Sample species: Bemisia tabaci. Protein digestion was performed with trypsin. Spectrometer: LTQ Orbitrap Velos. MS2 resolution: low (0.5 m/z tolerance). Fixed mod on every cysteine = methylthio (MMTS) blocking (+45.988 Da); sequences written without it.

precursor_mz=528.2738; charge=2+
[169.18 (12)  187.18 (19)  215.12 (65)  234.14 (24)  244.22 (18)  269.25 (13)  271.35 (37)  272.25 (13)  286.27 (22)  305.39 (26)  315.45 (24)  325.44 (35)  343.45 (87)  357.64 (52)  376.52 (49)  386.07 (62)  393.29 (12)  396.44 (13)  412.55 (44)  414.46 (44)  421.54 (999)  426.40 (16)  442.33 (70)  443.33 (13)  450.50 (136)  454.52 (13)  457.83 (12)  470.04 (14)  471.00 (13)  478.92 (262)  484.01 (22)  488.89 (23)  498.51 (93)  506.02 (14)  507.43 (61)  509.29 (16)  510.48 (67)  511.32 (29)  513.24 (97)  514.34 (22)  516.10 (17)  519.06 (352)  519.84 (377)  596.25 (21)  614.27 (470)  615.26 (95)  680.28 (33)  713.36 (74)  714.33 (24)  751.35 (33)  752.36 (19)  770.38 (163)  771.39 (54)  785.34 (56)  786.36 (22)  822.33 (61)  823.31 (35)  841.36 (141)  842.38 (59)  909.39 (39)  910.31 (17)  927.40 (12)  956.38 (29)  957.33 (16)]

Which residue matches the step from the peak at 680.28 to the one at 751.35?
The interval measures 71.07 and matches alanine (A), residue mass 71.04.

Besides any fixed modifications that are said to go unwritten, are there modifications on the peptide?
None to report.

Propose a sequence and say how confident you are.
VDAGVTHAASK
Confidence: 90%

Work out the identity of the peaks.
b2 at 215.12, y2 at 234.14, b3 at 286.27, b4 at 343.45, y9++ at 421.54, b5 at 442.33, b5 M+1 at 443.33, y10++ at 478.92, y5 at 513.24, y5 M+1 at 514.34, prec-H2O++ at 519.06, y6-H2O at 596.25, y6 at 614.27, y6 M+1 at 615.26, b7 at 680.28, y7 at 713.36, y7 M+1 at 714.33, b8 at 751.35, y8 at 770.38, y8 M+1 at 771.39, b9 at 822.33, y9 at 841.36, y9 M+1 at 842.38, b10 at 909.39, b10 M+1 at 910.31, y10 at 956.38, y10 M+1 at 957.33

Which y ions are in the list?
y2, y5, y6, y7, y8, y9 and y10.

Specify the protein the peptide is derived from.
Apolipophorins (BEMITA_LOCUS5570, A0A9P0F084), residues 1579 to 1589; the same sequence is also encoded elsewhere (other genes: 1).

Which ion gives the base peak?
You are looking at y9++ at m/z 421.54, which corresponds to the last 9 residues (AGVTHAASK), charge 2+.